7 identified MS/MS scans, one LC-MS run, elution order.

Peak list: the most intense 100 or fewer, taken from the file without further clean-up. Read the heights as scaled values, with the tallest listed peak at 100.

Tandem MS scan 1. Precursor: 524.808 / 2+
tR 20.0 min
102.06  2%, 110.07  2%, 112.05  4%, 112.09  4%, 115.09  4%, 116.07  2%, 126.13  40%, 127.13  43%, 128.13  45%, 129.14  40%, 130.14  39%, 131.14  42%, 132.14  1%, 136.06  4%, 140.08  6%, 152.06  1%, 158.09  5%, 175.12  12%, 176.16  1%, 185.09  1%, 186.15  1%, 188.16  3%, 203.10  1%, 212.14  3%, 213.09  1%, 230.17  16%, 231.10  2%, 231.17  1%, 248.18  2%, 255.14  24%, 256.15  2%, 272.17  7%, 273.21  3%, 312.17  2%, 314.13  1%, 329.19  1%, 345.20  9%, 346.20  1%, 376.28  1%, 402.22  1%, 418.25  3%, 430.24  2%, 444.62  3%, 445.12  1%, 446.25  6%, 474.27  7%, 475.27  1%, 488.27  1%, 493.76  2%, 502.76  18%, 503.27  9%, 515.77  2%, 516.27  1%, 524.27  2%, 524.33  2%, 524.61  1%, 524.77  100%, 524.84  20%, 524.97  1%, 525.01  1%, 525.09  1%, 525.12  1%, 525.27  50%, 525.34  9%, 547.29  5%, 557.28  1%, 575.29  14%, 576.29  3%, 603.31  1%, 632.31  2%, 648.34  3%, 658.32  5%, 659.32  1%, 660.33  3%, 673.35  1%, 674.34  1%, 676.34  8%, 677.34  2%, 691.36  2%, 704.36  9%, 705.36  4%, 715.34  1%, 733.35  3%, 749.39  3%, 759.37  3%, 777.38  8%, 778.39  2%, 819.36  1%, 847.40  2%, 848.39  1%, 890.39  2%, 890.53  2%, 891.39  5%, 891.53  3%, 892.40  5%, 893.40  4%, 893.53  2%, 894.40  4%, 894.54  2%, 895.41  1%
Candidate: (+229.16)-GGGSANK(+229.16) (very likely)
Modifications: a TMT 6/10/11-plex tag on the N-terminus and a TMT 6/10/11-plex tag on K7
Calculated monoisotopic mass: 1047.6079 Da
Labelled peaks: [(376.28, "y1"), (488.27, "b4"), (673.35, "b6"), (230.17, "whole tag"), (126.13, "tag reporter"), (127.13, "tag reporter"), (128.13, "tag reporter"), (129.14, "tag reporter"), (130.14, "tag reporter"), (131.14, "tag reporter"), (132.14, "tag reporter M+1"), (231.17, "whole tag M+1")]
Likely co-fragmented peptide: (+229.16)-DTETTPR (2+), giving y1 175.12, y2 272.17, b2 446.25, y4 474.27, b3 575.29, y5 603.31, b4 676.34, y6 704.36, b5 777.38

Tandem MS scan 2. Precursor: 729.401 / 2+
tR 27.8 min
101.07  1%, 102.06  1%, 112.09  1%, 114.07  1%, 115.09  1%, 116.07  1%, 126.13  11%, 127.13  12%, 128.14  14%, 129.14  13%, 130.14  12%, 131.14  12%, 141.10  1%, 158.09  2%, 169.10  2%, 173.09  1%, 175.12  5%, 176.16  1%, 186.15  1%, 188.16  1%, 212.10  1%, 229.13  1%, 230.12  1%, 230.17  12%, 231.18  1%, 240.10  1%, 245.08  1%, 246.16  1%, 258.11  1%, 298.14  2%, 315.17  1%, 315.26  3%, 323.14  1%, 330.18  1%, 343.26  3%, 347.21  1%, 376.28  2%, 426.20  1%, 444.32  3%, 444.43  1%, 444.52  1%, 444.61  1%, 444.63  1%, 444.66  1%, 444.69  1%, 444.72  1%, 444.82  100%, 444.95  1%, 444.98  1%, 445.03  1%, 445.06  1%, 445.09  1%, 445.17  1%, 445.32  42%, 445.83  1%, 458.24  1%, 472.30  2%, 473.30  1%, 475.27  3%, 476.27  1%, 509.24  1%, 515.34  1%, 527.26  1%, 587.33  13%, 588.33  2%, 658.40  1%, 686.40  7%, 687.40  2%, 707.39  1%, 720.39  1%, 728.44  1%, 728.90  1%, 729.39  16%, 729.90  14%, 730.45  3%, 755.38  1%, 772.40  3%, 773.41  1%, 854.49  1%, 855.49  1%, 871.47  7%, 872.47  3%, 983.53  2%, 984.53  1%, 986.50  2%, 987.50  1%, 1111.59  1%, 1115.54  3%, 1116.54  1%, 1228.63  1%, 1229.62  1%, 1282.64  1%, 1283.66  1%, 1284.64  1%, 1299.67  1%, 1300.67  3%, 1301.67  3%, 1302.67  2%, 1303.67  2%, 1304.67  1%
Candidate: (+229.16)-IEDVPAEQTAR (near certain)
Modifications: a TMT 6/10/11-plex tag on the N-terminus
Calculated monoisotopic mass: 1456.7725 Da
Labelled peaks: [(175.12, "y1"), (246.16, "y2"), (347.21, "y3"), (475.27, "y4"), (772.40, "y7"), (871.47, "y8"), (986.50, "y9"), (1115.54, "y10"), (343.26, "b1"), (472.30, "b2"), (587.33, "b3"), (686.40, "b4"), (854.49, "b6"), (983.53, "b7"), (1111.59, "b8"), (158.09, "y1-17"), (229.13, "y2-17"), (330.18, "y3-17"), (458.24, "y4-17"), (755.38, "y7-17"), (315.26, "a1"), (658.40, "a4"), (720.39, "precursor-18(2+)"), (298.14, "internal PAE"), (426.20, "internal PAEQ"), (101.07, "Imm-Q"), (102.06, "Imm-E"), (112.09, "Imm-R-17"), (230.17, "whole tag"), (126.13, "tag reporter"), (127.13, "tag reporter"), (128.14, "tag reporter"), (129.14, "tag reporter"), (130.14, "tag reporter"), (131.14, "tag reporter"), (231.18, "whole tag M+1"), (473.30, "b2 M+1"), (476.27, "y4 M+1"), (588.33, "b3 M+1"), (687.40, "b4 M+1"), (773.41, "y7 M+1"), (855.49, "b6 M+1"), (872.47, "y8 M+1"), (984.53, "b7 M+1"), (987.50, "y9 M+1"), (1116.54, "y10 M+1")]

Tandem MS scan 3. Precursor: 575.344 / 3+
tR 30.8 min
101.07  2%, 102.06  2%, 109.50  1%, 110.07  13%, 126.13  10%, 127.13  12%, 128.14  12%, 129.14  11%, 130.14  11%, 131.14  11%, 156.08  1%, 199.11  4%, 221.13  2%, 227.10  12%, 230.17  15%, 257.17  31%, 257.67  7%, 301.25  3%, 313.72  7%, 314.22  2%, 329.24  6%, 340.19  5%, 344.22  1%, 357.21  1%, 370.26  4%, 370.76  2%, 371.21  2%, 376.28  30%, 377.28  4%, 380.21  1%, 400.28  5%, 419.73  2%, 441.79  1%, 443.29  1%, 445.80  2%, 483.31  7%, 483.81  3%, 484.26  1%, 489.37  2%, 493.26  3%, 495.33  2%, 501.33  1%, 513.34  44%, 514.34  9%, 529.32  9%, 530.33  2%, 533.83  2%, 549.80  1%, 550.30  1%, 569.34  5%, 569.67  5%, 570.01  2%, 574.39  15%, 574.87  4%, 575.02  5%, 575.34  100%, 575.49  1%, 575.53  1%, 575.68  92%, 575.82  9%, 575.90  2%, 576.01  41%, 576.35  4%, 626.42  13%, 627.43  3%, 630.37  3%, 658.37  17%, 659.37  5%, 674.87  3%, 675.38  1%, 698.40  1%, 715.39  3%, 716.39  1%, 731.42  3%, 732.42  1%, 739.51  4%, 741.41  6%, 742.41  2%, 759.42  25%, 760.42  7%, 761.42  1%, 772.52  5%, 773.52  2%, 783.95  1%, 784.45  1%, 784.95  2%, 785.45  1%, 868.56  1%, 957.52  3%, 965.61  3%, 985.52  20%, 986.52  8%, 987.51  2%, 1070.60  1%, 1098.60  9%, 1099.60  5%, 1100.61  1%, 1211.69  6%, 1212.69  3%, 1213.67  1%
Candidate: (+229.16)-VAEETPELIHK(+229.16) (near certain)
Modifications: a TMT 6/10/11-plex tag on the N-terminus and a TMT 6/10/11-plex tag on K11
Calculated monoisotopic mass: 1722.9922 Da
Labelled peaks: [(376.28, "y1"), (513.34, "y2"), (257.17, "y2(2+)"), (626.42, "y3"), (313.72, "y3(2+)"), (739.51, "y4"), (370.26, "y4(2+)"), (868.56, "y5"), (965.61, "y6"), (483.31, "y6(2+)"), (533.83, "y7(2+)"), (698.40, "y10(2+)"), (329.24, "b1"), (400.28, "b2"), (529.32, "b3"), (658.37, "b4"), (759.42, "b5"), (985.52, "b7"), (1098.60, "b8"), (1211.69, "b9"), (674.87, "b10(2+)"), (495.33, "y2-18"), (741.41, "b5-18"), (301.25, "a1"), (501.33, "a3"), (630.37, "a4"), (731.42, "a5"), (957.52, "a7"), (1070.60, "a8"), (569.34, "precursor-18(3+)"), (575.34, "precursor(3+)"), (199.11, "internal TP"), (227.10, "internal PE"), (340.19, "internal PEL"), (102.06, "Imm-E"), (110.07, "Imm-H"), (230.17, "whole tag"), (126.13, "tag reporter"), (127.13, "tag reporter"), (128.14, "tag reporter"), (129.14, "tag reporter"), (130.14, "tag reporter"), (131.14, "tag reporter"), (257.67, "y2(2+) M+1"), (314.22, "y3(2+) M+1"), (370.76, "y4(2+) M+1"), (377.28, "y1 M+1"), (483.81, "y6(2+) M+1"), (514.34, "y2 M+1"), (530.33, "b3 M+1"), (569.67, "precursor-18(3+) M+1"), (570.01, "precursor-18(3+) M+2"), (575.68, "precursor(3+) M+1"), (576.01, "precursor(3+) M+2"), (576.35, "precursor(3+) M+3"), (627.43, "y3 M+1"), (659.37, "b4 M+1"), (732.42, "a5 M+1"), (742.41, "b5-18 M+1"), (760.42, "b5 M+1"), (761.42, "b5 M+2"), (986.52, "b7 M+1"), (987.51, "b7 M+2"), (1099.60, "b8 M+1"), (1100.61, "b8 M+2"), (1212.69, "b9 M+1")]

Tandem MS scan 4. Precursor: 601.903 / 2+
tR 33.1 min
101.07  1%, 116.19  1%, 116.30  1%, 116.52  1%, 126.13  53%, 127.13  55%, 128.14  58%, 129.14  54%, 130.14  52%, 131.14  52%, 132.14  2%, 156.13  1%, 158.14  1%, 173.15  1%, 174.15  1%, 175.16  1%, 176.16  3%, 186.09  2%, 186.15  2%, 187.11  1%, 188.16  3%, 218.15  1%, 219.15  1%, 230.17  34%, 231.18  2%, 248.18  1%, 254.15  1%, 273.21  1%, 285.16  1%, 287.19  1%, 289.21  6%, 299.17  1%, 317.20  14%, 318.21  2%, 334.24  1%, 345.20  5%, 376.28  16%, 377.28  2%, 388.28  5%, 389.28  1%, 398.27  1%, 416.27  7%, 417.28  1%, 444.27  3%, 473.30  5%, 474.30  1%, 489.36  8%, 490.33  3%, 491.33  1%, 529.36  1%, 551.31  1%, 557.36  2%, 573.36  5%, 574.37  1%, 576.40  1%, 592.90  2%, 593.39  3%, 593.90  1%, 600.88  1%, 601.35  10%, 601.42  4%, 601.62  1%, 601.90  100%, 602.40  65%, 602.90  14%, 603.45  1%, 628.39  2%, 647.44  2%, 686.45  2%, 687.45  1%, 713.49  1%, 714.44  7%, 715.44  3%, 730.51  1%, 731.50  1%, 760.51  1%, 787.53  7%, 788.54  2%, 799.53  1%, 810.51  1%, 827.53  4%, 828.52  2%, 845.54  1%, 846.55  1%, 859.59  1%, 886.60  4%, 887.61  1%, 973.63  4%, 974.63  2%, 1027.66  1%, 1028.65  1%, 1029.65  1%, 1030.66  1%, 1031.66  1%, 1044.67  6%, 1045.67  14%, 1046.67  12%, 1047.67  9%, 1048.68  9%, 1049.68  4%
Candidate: (+229.16)-SVGQLLK(+229.16) (very likely)
Modifications: a TMT 6/10/11-plex tag on the N-terminus and a TMT 6/10/11-plex tag on K7
Calculated monoisotopic mass: 1201.7800 Da
Labelled peaks: [(376.28, "y1"), (489.36, "y2"), (730.51, "y4"), (787.53, "y5"), (886.60, "y6"), (317.20, "b1"), (416.27, "b2"), (473.30, "b3"), (714.44, "b5"), (827.53, "b6"), (713.49, "y4-17"), (810.51, "b6-17"), (289.21, "a1"), (388.28, "a2"), (686.45, "a5"), (799.53, "a6"), (592.90, "precursor-18(2+)"), (593.39, "precursor-17(2+)"), (601.90, "precursor(2+)"), (186.09, "internal GQ"), (285.16, "internal VGQ"), (299.17, "internal GQL"), (101.07, "Imm-Q"), (230.17, "whole tag"), (126.13, "tag reporter"), (127.13, "tag reporter"), (128.14, "tag reporter"), (129.14, "tag reporter"), (130.14, "tag reporter"), (131.14, "tag reporter"), (132.14, "tag reporter M+1"), (231.18, "whole tag M+1"), (318.21, "b1 M+1"), (377.28, "y1 M+1"), (389.28, "a2 M+1"), (417.28, "b2 M+1"), (474.30, "b3 M+1"), (593.90, "precursor-17(2+) M+1"), (602.40, "precursor(2+) M+1"), (602.90, "precursor(2+) M+2"), (687.45, "a5 M+1"), (788.54, "y5 M+1"), (828.52, "b6 M+1"), (887.61, "y6 M+1")]
Likely co-fragmented peptide: (+229.16)-DVIASIK(+229.16) (2+), giving b2 444.27, b3 557.36, y3 576.40, b4 628.39, y4 647.44, y6 859.59

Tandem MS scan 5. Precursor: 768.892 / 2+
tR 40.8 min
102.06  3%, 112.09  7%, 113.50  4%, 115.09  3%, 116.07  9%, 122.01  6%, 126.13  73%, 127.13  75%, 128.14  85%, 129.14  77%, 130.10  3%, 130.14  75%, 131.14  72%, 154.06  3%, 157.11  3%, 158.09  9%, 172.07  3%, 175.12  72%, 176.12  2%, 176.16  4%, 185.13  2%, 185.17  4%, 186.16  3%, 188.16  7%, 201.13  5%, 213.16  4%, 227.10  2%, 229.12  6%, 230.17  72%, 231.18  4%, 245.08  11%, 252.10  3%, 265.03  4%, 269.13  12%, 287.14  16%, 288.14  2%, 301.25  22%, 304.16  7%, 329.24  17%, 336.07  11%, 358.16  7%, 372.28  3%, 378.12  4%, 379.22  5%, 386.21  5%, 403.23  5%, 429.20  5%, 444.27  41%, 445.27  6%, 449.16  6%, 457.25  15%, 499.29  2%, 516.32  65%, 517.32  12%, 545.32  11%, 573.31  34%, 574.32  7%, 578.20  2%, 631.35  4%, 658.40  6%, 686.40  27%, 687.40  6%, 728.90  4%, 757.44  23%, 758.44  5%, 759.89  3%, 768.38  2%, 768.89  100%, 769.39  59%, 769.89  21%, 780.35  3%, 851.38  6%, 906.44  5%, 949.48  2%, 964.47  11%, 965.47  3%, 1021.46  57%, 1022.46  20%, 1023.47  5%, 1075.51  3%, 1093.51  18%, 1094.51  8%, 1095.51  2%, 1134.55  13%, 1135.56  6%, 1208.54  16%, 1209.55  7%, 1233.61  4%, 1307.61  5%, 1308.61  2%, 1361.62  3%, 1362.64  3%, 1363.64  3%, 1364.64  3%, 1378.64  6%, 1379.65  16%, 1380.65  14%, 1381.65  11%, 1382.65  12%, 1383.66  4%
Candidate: [+229.1629]-VDELAC[+45.9877]DLVER (very likely)
Labelled peaks: [(175.12, "y1"), (304.16, "y2"), (403.23, "y3"), (516.32, "y4"), (631.35, "y5"), (780.35, "y6"), (851.38, "y7"), (964.47, "y8"), (1093.51, "y9"), (1208.54, "y10"), (329.24, "b1"), (444.27, "b2"), (573.31, "b3"), (686.40, "b4"), (757.44, "b5"), (906.44, "b6"), (1021.46, "b7"), (1134.55, "b8"), (1233.61, "b9"), (157.11, "y1-18"), (158.09, "y1-17"), (287.14, "y2-17"), (386.21, "y3-17"), (499.29, "y4-17"), (1075.51, "y9-18"), (301.25, "a1"), (545.32, "a3"), (658.40, "a4"), (759.89, "precursor-18(2+)"), (768.89, "precursor(2+)"), (185.13, "internal LA"), (185.17, "internal LV-28"), (201.13, "internal DL-28"), (213.16, "internal LV"), (229.12, "internal DL"), (245.08, "internal DE"), (265.03, "internal C[+45.9877]D"), (336.07, "internal AC[+45.9877]D"), (358.16, "internal DEL"), (378.12, "internal C[+45.9877]DL"), (429.20, "internal DELA"), (449.16, "internal LAC[+45.9877]D"), (102.06, "Imm-E"), (112.09, "Imm-R-17"), (230.17, "whole tag"), (126.13, "tag reporter"), (127.13, "tag reporter"), (128.14, "tag reporter"), (129.14, "tag reporter"), (130.14, "tag reporter"), (131.14, "tag reporter"), (176.12, "y1 M+1"), (231.18, "whole tag M+1"), (288.14, "y2-17 M+1"), (445.27, "b2 M+1"), (517.32, "y4 M+1"), (574.32, "b3 M+1"), (687.40, "b4 M+1"), (758.44, "b5 M+1"), (769.39, "precursor(2+) M+1"), (769.89, "precursor(2+) M+2"), (965.47, "y8 M+1"), (1022.46, "b7 M+1"), (1023.47, "b7 M+2"), (1094.51, "y9 M+1"), (1095.51, "y9 M+2"), (1135.56, "b8 M+1"), (1209.55, "y10 M+1")]

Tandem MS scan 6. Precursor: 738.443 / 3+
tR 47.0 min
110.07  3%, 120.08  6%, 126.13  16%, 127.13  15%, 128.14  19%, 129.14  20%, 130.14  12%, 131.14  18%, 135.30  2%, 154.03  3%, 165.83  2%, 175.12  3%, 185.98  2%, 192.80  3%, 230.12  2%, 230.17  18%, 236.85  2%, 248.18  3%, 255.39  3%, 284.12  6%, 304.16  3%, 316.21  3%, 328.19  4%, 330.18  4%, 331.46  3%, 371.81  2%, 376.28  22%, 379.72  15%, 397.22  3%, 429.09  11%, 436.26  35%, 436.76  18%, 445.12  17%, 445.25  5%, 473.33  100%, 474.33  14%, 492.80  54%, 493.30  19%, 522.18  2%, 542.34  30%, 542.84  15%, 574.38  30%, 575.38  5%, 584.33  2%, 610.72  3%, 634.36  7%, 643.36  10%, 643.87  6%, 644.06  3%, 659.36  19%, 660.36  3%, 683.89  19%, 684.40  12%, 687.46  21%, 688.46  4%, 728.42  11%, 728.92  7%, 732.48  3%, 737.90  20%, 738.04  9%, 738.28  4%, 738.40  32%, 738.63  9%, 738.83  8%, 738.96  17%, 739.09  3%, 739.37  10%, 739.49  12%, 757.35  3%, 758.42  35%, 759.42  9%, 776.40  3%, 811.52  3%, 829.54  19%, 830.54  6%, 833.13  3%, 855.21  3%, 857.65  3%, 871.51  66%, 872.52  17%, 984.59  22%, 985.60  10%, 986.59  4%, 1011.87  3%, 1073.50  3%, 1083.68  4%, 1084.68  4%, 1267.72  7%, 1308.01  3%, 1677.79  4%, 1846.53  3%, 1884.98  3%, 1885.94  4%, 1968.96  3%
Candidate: (+229.16)-SGAVDVIIVDSVAALTPK(+229.16) (very likely)
Modifications: a TMT 6/10/11-plex tag on the N-terminus and a TMT 6/10/11-plex tag on K18
Calculated monoisotopic mass: 2212.3084 Da
Labelled peaks: [(376.28, "y1"), (473.33, "y2"), (574.38, "y3"), (687.46, "y4"), (829.54, "y6"), (659.36, "b5"), (758.42, "b6"), (871.51, "b7"), (984.59, "b8"), (811.52, "y6-18"), (1267.72, "b11-18"), (328.19, "internal DVI"), (230.17, "whole tag"), (126.13, "tag reporter"), (127.13, "tag reporter"), (128.14, "tag reporter"), (129.14, "tag reporter"), (130.14, "tag reporter"), (131.14, "tag reporter"), (474.33, "y2 M+1"), (660.36, "b5 M+1"), (688.46, "y4 M+1"), (830.54, "y6 M+1"), (872.52, "b7 M+1")]

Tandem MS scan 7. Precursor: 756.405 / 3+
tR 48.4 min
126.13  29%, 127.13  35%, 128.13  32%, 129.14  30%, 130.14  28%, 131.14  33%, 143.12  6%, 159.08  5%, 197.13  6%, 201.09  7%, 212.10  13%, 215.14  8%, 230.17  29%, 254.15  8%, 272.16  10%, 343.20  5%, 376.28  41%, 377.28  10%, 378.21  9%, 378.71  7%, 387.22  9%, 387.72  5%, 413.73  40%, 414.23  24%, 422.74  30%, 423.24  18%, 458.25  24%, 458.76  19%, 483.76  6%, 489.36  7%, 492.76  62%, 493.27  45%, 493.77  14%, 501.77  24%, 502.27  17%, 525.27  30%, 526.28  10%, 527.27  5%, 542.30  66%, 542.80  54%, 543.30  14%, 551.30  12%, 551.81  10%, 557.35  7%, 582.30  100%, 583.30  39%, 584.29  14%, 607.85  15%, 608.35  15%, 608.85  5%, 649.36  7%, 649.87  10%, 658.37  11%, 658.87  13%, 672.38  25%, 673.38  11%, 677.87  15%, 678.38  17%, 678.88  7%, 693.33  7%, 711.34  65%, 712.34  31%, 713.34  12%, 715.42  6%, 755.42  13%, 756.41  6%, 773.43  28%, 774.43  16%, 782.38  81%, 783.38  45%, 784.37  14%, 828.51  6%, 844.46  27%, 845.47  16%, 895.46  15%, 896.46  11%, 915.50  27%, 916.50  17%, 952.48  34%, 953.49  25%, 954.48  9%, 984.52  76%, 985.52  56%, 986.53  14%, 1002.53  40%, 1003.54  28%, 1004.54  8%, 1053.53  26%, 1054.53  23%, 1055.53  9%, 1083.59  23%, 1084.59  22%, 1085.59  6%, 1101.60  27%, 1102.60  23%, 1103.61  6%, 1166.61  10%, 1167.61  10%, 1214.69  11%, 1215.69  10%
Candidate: [+229.1629]-LDVDTAASVITGIAEGC[+45.9877]K[+229.1629] (very likely)
Labelled peaks: [(376.28, "y1"), (525.27, "y2"), (582.30, "y3"), (711.34, "y4"), (782.38, "y5"), (895.46, "y6"), (952.48, "y7"), (1053.53, "y8"), (527.27, "y8(2+)"), (1166.61, "y9"), (557.35, "b3"), (672.38, "b4"), (773.43, "b5"), (844.46, "b6"), (915.50, "b7"), (1002.53, "b8"), (1101.60, "b9"), (1214.69, "b10"), (693.33, "y4-18"), (984.52, "b8-18"), (1083.59, "b9-18"), (756.41, "precursor(3+)"), (159.08, "internal AS"), (197.13, "internal IT-18"), (201.09, "internal AE"), (215.14, "internal IT"), (254.15, "internal ITG-18"), (272.16, "internal ITG"), (343.20, "internal TGIA"), (230.17, "whole tag"), (126.13, "tag reporter"), (127.13, "tag reporter"), (128.13, "tag reporter"), (129.14, "tag reporter"), (130.14, "tag reporter"), (131.14, "tag reporter"), (377.28, "y1 M+1"), (526.28, "y2 M+1"), (583.30, "y3 M+1"), (673.38, "b4 M+1"), (712.34, "y4 M+1"), (713.34, "y4 M+2"), (774.43, "b5 M+1"), (783.38, "y5 M+1"), (784.37, "y5 M+2"), (845.47, "b6 M+1"), (896.46, "y6 M+1"), (916.50, "b7 M+1"), (953.49, "y7 M+1"), (954.48, "y7 M+2"), (985.52, "b8-18 M+1"), (986.53, "b8-18 M+2"), (1003.54, "b8 M+1"), (1004.54, "b8 M+2"), (1054.53, "y8 M+1"), (1055.53, "y8 M+2"), (1084.59, "b9-18 M+1"), (1085.59, "b9-18 M+2"), (1102.60, "b9 M+1"), (1103.61, "b9 M+2"), (1167.61, "y9 M+1"), (1215.69, "b10 M+1")]

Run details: Digestion of the proteins employed trypsin. The technique used to fragment the peptides was HCD.